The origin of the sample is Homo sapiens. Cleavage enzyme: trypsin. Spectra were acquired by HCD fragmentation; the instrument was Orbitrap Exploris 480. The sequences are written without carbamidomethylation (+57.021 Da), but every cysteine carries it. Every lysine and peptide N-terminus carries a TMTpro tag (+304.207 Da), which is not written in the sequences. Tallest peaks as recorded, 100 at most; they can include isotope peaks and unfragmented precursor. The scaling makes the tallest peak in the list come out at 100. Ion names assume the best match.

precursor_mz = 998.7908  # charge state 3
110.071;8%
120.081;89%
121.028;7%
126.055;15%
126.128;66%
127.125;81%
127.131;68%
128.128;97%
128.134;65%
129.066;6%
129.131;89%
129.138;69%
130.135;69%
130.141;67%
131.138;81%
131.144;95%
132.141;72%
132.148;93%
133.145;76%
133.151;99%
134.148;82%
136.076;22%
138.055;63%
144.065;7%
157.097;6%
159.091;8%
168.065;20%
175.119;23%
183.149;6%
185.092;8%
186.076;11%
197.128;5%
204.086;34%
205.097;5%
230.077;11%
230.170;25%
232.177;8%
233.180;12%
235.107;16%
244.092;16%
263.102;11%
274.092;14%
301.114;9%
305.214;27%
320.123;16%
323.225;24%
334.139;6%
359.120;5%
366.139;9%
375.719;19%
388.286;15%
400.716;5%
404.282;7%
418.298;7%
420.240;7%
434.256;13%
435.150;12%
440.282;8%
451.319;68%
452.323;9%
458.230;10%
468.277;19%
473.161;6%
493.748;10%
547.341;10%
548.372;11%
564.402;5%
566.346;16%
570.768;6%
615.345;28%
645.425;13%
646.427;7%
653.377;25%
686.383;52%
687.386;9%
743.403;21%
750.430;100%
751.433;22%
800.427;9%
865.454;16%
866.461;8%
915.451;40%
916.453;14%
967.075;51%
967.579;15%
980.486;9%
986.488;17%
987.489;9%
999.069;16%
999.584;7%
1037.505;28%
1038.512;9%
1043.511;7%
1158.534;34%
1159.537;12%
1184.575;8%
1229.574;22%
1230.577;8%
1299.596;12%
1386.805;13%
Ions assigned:
| m/z | ion |
|---|---|
| 451.319 | y1 |
| 566.346 | y2 |
| 653.377 | y3 |
| 750.430 | y4 |
| 375.719 | y4++ |
| 865.454 | y5 |
| 980.486 | y6 |
| 1037.505 | y7 |
| 1184.575 | y8 |
| 1299.596 | y9 |
| 468.277 | b1 |
| 615.345 | b2 |
| 686.383 | b3 |
| 743.403 | b4 |
| 800.427 | b5 |
| 915.451 | b6 |
| 986.488 | b7 |
| 1043.511 | b8 |
| 1158.534 | b9 |
| 1229.574 | b10 |
| 440.282 | a1 |
| 129.066 | int(AG) |
| 157.097 | int(PS-CO) |
| 185.092 | int(PS) |
| 205.097 | int(GF) |
| 230.077 | int(GGD) |
| 235.107 | int(FD-CO) |
| 244.092 | int(GDA) |
| 263.102 | int(FD) |
| 301.114 | int(AGGD) |
| 320.123 | int(FDG) |
| 334.139 | int(DAF) |
| 359.120 | int(DAGD) |
| 435.150 | int(DGFD) |
| 120.081 | F immonium |
| 136.076 | Y immonium |
| 305.214 | whole tag |
| 126.128 | tag reporter |
| 127.125 | tag reporter |
| 127.131 | tag reporter |
| 128.128 | tag reporter |
| 128.134 | tag reporter |
| 129.131 | tag reporter |
| 129.138 | tag reporter |
| 130.135 | tag reporter |
| 130.141 | tag reporter |
| 131.138 | tag reporter |
| 131.144 | tag reporter |
| 132.141 | tag reporter |
| 132.148 | tag reporter |
| 133.145 | tag reporter |
| 133.151 | tag reporter |
| 134.148 | tag reporter |
| 452.323 | y1 isotope |
| 687.386 | b3 isotope |
| 751.433 | y4 isotope |
| 866.461 | y5 isotope |
| 916.453 | b6 isotope |
| 987.489 | b7 isotope |
| 1038.512 | y7 isotope |
| 1159.537 | b9 isotope |
| 1230.577 | b10 isotope |
Peptide call: YFAGGDAGDAFDGFDFGDDPSDK
Match confidence: 99%
Could also be: none found
Formula: C122[13C]14H186N26[15N]4O46
Calculated mass: 2993.3489 Da
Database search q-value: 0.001